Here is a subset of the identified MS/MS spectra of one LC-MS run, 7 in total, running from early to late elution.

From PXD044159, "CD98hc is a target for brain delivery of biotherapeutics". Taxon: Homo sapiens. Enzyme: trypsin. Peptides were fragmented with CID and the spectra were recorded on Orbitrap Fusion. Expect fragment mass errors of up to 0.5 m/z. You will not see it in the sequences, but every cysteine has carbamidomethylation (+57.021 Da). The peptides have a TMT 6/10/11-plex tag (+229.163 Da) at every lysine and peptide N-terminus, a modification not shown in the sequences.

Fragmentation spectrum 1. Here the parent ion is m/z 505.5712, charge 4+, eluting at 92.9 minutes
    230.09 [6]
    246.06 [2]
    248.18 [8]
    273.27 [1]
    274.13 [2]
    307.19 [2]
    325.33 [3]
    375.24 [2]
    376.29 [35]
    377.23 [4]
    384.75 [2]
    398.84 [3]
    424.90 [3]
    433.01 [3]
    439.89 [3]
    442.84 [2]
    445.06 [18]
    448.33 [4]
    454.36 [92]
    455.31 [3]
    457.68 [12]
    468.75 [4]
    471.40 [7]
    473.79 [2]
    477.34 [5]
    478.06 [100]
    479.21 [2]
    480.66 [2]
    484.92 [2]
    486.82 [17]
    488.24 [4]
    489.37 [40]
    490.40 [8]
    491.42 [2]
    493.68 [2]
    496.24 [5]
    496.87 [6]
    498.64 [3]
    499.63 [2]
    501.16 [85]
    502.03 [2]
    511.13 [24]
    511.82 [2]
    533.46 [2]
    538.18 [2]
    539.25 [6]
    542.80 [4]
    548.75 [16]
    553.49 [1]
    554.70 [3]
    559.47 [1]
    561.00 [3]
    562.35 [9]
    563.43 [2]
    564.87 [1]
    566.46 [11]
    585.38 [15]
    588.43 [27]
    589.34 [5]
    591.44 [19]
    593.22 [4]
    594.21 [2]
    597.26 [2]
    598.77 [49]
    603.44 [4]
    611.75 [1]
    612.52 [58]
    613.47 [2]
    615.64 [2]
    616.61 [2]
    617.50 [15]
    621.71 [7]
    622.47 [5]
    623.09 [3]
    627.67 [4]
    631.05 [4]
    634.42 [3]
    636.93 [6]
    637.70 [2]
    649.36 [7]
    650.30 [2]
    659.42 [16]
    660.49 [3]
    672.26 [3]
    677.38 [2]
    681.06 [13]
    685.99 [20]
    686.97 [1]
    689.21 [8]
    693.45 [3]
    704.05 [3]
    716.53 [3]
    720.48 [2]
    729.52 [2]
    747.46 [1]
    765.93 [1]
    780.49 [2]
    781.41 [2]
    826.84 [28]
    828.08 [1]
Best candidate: QVRPIVGPFHAVLK
Confidence: 99%
Other candidates: none close
Matched peaks: 478.06 b_11(3+); 454.36 b_10(3+); 501.16 parent-18(4+); 612.52 b_9(2+); 598.77 y_9(2+); 489.37 y_2; 376.29 y_1; 588.43 y_3; 511.13 b_12(3+); 659.42 y_4; 585.38 a_3; 681.06 b_10(2+); 471.40 y_2-18; 589.34 y_3 M+1; 377.23 y_1 M+1; 660.49 y_4 M+1; 693.45 b_4-17

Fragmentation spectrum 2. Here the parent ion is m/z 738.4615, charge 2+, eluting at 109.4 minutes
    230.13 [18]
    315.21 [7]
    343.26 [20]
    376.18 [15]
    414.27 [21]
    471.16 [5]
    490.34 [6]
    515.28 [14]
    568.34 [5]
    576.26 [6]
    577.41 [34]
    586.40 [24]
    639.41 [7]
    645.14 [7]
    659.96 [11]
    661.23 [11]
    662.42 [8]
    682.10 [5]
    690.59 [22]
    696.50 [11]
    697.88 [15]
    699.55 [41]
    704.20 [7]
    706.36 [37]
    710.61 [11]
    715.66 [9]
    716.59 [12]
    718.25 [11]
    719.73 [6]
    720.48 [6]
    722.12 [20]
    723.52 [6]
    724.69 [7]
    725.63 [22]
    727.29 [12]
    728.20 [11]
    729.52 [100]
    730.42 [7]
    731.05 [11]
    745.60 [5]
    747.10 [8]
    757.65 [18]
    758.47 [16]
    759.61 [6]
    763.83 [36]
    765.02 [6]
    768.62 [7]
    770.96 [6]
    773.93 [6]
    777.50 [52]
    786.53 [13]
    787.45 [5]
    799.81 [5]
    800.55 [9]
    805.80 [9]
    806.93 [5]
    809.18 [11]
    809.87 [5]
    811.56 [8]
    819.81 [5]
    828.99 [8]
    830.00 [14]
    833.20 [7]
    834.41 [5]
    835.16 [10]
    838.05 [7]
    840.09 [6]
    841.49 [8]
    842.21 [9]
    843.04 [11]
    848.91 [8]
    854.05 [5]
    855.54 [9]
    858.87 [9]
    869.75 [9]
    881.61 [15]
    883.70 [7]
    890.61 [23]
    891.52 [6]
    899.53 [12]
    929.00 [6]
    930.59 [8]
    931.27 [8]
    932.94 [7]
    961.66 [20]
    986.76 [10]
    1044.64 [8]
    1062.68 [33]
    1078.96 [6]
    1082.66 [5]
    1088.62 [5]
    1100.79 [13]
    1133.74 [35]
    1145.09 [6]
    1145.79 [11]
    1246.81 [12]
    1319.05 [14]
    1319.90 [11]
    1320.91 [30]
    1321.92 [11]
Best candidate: LATALSLSNK
Confidence: 99%
Other candidates: none close
Matched peaks: 729.52 parent-18(2+); 777.50 y_5; 699.55 b_5; 1133.74 y_9; 577.41 y_3; 1062.68 y_8; 586.40 b_4; 890.61 y_6; 690.59 y_4; 414.27 b_2; 343.26 b_1; 961.66 y_7; 881.61 b_7-18; 376.18 y_1; 515.28 b_3; 786.53 b_6; 1100.79 b_9; 899.53 b_7; 986.76 b_8; 1044.64 y_8-18; 768.62 b_6-18; 315.21 a_1; 490.34 y_2; 891.52 y_6 M+1; 568.34 b_4-18; 787.45 b_6 M+1; 1082.66 b_9-18

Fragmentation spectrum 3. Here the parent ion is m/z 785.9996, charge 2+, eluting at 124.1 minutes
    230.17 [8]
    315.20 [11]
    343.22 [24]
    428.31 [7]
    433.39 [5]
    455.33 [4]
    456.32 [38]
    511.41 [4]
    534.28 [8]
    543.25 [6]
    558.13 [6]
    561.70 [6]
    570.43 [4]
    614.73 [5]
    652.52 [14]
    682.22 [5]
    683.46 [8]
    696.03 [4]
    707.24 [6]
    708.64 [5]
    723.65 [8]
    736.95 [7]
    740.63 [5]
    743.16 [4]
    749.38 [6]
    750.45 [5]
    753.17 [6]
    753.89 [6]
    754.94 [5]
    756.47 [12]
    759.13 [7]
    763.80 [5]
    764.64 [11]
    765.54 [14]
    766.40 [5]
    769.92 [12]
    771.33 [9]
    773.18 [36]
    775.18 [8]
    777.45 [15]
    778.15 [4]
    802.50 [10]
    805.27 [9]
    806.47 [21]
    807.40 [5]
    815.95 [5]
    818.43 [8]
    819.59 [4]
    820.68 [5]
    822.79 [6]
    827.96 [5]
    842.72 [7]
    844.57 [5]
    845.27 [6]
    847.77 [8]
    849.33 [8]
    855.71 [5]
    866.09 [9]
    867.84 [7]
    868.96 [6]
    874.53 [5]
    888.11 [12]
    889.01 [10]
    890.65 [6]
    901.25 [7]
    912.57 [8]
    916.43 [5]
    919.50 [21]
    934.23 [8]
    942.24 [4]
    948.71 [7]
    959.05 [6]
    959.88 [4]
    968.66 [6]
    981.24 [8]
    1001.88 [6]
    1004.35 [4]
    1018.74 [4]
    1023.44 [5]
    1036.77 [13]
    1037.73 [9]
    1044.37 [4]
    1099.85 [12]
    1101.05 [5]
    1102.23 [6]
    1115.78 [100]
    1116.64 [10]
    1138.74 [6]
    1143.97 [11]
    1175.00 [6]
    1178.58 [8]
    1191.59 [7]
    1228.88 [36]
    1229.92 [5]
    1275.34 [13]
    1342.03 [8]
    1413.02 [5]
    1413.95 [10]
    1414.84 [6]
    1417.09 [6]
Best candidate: ILPVLGSQTGK
Confidence: 99%
Other candidates: none close
Matched peaks: 1115.78 y_9; 456.32 b_2; 1228.88 y_10; 343.22 b_1; 919.50 y_7; 806.47 y_6; 765.54 b_5; 652.52 b_4; 315.20 a_1; 1116.64 y_9 M+1; 1178.58 b_10-17; 534.28 y_3; 428.31 a_2; 749.38 y_5; 1138.74 b_9; 433.39 y_2; 766.40 b_5 M+1; 807.40 y_6 M+1; 1229.92 y_10 M+1; 1018.74 y_8

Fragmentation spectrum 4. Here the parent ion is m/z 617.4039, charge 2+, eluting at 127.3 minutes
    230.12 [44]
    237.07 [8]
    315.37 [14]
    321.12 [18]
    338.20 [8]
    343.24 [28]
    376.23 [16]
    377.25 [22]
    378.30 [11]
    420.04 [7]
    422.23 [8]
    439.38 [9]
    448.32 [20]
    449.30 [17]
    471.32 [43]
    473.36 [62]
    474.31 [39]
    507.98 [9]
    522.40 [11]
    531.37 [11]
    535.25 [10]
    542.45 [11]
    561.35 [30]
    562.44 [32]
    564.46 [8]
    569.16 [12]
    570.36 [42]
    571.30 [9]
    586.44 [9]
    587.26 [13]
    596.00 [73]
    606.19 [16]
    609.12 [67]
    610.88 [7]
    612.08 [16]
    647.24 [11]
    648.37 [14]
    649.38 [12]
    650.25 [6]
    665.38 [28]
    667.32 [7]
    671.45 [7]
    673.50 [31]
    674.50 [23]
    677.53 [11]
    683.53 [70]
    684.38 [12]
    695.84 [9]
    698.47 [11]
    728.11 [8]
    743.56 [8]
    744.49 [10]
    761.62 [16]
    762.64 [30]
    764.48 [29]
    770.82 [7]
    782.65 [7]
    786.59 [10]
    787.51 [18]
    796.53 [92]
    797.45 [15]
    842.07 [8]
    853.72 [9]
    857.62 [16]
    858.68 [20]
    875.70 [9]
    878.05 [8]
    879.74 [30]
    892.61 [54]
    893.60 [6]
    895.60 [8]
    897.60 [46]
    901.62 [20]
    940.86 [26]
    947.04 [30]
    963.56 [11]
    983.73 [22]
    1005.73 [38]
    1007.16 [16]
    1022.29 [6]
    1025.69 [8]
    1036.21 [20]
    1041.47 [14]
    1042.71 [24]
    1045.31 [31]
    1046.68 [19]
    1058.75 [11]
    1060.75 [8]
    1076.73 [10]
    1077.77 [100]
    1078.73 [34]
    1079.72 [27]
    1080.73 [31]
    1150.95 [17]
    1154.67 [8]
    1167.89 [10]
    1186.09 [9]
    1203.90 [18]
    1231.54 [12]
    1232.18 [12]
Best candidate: FAISLPK
Confidence: 90%
Other candidates: none close
Matched peaks: 473.36 y_2; 673.50 y_4; 561.35 b_3; 377.25 b_1; 448.32 b_2; 858.68 b_6; 857.62 y_6; 761.62 b_5; 376.23 y_1; 648.37 b_4; 786.59 y_5; 586.44 y_3; 743.56 b_5-18

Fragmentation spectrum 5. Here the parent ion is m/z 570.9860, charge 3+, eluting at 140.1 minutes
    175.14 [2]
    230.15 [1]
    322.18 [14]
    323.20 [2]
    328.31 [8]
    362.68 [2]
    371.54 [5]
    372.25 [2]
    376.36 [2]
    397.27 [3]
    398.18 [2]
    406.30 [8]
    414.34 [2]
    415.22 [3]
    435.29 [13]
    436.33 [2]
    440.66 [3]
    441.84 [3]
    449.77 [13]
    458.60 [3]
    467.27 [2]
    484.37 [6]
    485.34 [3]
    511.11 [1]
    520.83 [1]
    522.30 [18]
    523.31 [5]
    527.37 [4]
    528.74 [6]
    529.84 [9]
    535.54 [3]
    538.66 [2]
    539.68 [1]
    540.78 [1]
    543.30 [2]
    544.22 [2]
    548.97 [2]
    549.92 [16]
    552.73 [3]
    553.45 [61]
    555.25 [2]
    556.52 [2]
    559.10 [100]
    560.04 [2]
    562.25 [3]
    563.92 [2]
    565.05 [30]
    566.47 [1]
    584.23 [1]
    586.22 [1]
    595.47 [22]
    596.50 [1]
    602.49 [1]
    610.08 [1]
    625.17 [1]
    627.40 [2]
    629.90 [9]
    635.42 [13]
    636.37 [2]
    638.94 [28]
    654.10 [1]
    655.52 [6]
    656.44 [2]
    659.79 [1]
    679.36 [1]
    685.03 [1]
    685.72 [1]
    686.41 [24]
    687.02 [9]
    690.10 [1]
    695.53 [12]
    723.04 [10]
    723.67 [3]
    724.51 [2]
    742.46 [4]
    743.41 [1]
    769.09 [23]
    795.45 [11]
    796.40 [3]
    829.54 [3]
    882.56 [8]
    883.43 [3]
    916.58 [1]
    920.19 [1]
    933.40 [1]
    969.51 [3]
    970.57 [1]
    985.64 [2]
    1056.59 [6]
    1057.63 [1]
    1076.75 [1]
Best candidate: LALQSSSCLSLFR
Confidence: 99%
Other candidates: none close
Matched peaks: 565.05 parent-18(3+); 638.94 b_10(2+); 686.41 b_11-18(2+); 769.09 b_12(2+); 595.47 b_9(2+); 522.30 y_4; 322.18 y_2; 635.42 y_5; 435.29 y_3; 449.77 b_7-18(2+); 695.53 b_11(2+); 795.45 y_6; 629.90 b_10-18(2+); 529.84 b_8-18(2+); 882.56 y_7; 406.30 b_6-18(2+); 655.52 b_4; 1056.59 y_9; 528.74 y_9(2+); 523.31 y_4 M+1; 742.46 b_5; 527.37 b_3; 969.51 y_8; 415.22 b_6(2+); 796.40 y_6 M+1; 829.54 b_6; 883.43 y_7 M+1; 636.37 y_5 M+1; 656.44 b_4 M+1; 436.33 y_3 M+1; 1057.63 y_9 M+1; 970.57 y_8 M+1; 743.41 b_5 M+1

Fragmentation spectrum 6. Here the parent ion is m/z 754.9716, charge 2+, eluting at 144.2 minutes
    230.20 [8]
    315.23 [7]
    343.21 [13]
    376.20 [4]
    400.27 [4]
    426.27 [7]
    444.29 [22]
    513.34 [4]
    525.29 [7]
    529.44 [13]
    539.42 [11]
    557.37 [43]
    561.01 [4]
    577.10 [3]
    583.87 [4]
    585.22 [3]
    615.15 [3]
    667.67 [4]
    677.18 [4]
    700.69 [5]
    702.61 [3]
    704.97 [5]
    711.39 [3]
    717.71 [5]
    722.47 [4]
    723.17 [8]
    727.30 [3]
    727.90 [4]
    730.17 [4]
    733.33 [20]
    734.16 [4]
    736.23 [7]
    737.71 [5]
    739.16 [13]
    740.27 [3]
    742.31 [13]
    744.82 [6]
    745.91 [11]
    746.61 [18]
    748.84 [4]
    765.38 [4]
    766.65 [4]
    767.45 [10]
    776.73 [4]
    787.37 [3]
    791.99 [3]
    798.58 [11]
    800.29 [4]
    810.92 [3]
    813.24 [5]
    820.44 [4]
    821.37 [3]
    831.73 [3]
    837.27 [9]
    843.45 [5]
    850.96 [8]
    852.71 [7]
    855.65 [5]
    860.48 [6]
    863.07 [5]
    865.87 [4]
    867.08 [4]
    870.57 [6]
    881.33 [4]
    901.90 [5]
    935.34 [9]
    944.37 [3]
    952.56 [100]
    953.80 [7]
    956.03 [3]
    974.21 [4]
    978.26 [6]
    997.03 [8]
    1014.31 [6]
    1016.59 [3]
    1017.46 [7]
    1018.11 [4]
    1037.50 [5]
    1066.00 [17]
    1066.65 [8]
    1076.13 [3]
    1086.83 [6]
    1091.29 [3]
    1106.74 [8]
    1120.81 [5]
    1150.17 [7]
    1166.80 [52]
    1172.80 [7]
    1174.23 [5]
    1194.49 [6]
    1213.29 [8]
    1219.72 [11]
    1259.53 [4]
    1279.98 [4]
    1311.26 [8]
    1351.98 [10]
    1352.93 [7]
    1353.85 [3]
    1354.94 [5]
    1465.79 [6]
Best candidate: ITIPLPNAALTR
Confidence: 99%
Other candidates: none close
Matched peaks: 952.56 y_9; 1166.80 y_11; 557.37 b_3; 444.29 b_2; 529.44 a_3; 742.31 y_7; 343.21 b_1; 539.42 b_3-18; 745.91 parent-18(2+); 767.45 b_5; 426.27 b_2-18; 315.23 a_1; 1120.81 b_9; 513.34 y_5-18; 583.87 y_11(2+)

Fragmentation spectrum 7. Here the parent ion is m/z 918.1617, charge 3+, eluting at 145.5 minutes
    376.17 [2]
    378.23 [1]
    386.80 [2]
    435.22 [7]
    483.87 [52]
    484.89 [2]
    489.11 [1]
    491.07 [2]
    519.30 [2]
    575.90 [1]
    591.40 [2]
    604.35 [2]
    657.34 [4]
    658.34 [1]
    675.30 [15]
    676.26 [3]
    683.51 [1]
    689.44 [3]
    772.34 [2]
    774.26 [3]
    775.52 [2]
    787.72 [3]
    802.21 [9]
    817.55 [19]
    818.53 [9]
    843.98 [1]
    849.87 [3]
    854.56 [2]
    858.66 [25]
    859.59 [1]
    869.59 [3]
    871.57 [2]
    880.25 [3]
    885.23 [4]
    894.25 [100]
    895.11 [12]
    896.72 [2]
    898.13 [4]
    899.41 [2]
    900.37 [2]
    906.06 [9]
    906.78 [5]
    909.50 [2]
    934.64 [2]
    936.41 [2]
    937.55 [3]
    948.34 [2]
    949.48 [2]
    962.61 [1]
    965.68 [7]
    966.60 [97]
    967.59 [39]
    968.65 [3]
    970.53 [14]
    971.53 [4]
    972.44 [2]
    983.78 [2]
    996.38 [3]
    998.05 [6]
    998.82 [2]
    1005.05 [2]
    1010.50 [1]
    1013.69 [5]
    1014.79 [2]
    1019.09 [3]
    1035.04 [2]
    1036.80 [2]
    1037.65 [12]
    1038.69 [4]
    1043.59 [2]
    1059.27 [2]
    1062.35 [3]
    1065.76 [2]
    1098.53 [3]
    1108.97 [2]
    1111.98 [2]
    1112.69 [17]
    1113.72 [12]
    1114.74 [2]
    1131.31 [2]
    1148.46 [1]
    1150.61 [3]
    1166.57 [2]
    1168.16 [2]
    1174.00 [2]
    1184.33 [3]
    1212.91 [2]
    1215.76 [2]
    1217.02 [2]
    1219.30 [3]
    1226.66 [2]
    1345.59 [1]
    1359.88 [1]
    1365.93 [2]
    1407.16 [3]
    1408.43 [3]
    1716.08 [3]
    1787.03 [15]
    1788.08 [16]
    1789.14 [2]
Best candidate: MQSLQPVVSCGWLAPPPNGQK
Confidence: 99%
Other candidates: none close
Matched peaks: 894.25 b_14(2+); 966.60 y_7; 483.87 y_7(2+); 967.59 y_7 M+1; 858.66 b_13(2+); 817.55 b_5; 1112.69 b_8; 1788.08 b_14 M+1; 1787.03 b_14; 675.30 y_4; 1037.65 y_8; 1113.72 b_8 M+1; 802.21 b_12(2+); 818.53 b_5 M+1; 1013.69 b_7; 657.34 y_4-18; 1038.69 y_8 M+1; 885.23 b_14-18(2+); 689.44 b_4; 869.59 y_6; 676.26 y_4 M+1; 1150.61 y_9; 1716.08 b_13; 386.80 y_5(2+); 1014.79 b_7 M+1; 658.34 y_4-18 M+1